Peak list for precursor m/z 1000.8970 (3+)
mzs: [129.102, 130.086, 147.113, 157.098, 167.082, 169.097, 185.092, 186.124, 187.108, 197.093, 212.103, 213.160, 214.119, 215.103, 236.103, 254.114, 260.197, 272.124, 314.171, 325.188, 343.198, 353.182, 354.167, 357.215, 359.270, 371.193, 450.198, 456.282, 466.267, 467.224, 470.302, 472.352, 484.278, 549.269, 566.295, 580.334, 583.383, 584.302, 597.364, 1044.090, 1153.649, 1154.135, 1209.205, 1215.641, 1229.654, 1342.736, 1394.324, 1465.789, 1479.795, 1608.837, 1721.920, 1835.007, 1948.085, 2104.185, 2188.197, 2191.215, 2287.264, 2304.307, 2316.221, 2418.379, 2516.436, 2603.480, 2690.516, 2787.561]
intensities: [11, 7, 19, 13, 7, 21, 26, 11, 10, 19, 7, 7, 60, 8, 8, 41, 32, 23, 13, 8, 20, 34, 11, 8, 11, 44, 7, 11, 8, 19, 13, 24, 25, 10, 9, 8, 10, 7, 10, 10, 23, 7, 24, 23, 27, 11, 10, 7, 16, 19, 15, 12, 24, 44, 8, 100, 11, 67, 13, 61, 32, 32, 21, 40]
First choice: VNPSSVILSGVLLLEHLGWNEAAD[+14.0157]LVIK (confidence 0.55) / VNPSSVILSGVLLLEHLGWNE[+14.0157]AADLVIK (confidence 0.30)
These differ only in where the modification sits.
Protein: Isocitrate dehydrogenase [NADP] (icd, P39126); Organism: Bacillus subtilis
Fragment matches, taking the likeliest candidate: 129.102 -> y1-H2O, 130.086 -> y1-NH3, 147.113 -> y1, 157.098 -> int(GV), 167.082 -> int(PS-H2O), 169.097 -> int(SV-H2O), 185.092 -> int(PS), 186.124 -> a2, 187.108 -> int(SV), 197.093 -> b2-NH3, 212.103 -> int(NP), 213.160 -> int(VI), 214.119 -> b2, 254.114 -> int(PSS-H2O), 260.197 -> y2, 272.124 -> int(PSS), 314.171 -> int(AD[+14.0157]L), 357.215 -> int(LSGV), 359.270 -> y3, 371.193 -> int(PSSV), 467.224 -> b5-H2O, 472.352 -> y4, 484.278 -> int(PSSVI), 566.295 -> b6-H2O, 583.383 -> y5-H2O, 584.302 -> b6, 597.364 -> int(PSSVIL), 1044.090 -> y19-NH3²⁺, 1209.205 -> y22²⁺, 1229.654 -> y11, 1342.736 -> y12, 1479.795 -> y13, 1608.837 -> y14, 1721.920 -> y15, 1835.007 -> y16, 1948.085 -> y17, 2104.185 -> y19, 2191.215 -> y20, 2287.264 -> y21-NH3, 2304.307 -> y21, 2516.436 -> y23, 2603.480 -> y24, 2690.516 -> y25, 2787.561 -> y26

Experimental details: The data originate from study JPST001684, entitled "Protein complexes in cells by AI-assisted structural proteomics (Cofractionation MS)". In terms of species, the sample is from Bacillus subtilis subsp. subtilis str. 168. Conditions of this sample: strain: 168. Proteins were proteolysed with trypsin. Analysis was carried out on Q Exactive.